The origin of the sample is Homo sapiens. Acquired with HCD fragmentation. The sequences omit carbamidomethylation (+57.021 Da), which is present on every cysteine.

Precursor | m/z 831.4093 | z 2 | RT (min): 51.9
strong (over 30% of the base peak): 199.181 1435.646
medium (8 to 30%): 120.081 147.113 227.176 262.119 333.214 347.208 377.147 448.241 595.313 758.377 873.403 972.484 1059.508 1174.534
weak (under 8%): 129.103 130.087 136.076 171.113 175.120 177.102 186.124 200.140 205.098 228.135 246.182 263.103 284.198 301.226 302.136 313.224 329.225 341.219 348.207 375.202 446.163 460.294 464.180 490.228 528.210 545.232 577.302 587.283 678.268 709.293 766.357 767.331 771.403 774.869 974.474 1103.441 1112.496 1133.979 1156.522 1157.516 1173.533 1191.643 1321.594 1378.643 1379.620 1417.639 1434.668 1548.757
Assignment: IIGGFDSVDYFN(deam)SVK, 0.99
Modified residues: deamidation on N12
Precursor error: +3.4 ppm
Bonds covered: 14 of 14
From protein: Kelch-like protein 10 (KLHL10, Q6JEL2)
Residues: 343-357
Taxon: Homo sapiens
Precursor neutral mass: 1660.804 Da
Explained peaks: 147.113 (y1); 246.182 (y2); 333.214 (y3); 448.241 (y4); 595.313 (y5); 758.377 (y6); 873.403 (y7); 972.484 (y8); 1059.508 (y9); 1174.534 (y10); 1321.594 (y11); 1435.646 (y13); 774.869 (y14(2+)); 227.176 (b2); 284.198 (b3); 341.219 (b4); 129.103 (y1-H2O); 130.087 (y1-NH3); 577.302 (y5-H2O); 1156.522 (y10-H2O); 1157.516 (y10-NH3); 1417.639 (y13-H2O); 766.357 (y14-NH3(2+)); 771.403 (b8-H2O); 199.181 (a2); 313.224 (a4); 171.113 (int(IG)); 177.102 (int(GF-CO)); 205.098 (int(GF)); 228.135 (int(IGG)); 262.119 (int(GGF)); 263.103 (int(FD)); 302.136 (int(DSV)); 375.202 (int(IGGF)); 377.147 (int(GGFD)); 120.081 (F immonium); 136.076 (Y immonium)